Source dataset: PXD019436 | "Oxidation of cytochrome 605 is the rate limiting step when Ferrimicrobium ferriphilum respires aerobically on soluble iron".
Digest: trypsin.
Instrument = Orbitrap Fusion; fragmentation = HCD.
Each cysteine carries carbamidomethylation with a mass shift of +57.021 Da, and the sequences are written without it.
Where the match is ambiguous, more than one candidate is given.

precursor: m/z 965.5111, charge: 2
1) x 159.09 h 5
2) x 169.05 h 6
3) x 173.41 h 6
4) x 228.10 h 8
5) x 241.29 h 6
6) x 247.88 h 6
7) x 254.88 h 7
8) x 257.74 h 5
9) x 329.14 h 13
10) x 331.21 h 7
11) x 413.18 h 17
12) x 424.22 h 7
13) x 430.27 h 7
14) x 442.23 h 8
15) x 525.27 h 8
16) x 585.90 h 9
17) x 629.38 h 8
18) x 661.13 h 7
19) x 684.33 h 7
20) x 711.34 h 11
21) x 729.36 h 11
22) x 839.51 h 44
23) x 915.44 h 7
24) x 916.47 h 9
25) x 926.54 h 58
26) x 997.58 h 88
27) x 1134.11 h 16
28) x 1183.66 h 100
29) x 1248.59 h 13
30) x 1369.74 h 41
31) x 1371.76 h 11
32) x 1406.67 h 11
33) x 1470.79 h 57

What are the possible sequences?
* TSGTITWWASPIAQVGVR - near certain

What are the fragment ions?
159.09 imm. W; 228.10 b3-H2O; 329.14 b4-H2O; 331.21 y3; 442.23 b5-H2O; 629.38 y6; 729.36 b7-H2O; 839.51 y8; 915.44 b8-H2O; 926.54 y9; 997.58 y10; 1183.66 y11; 1369.74 y12; 1470.79 y13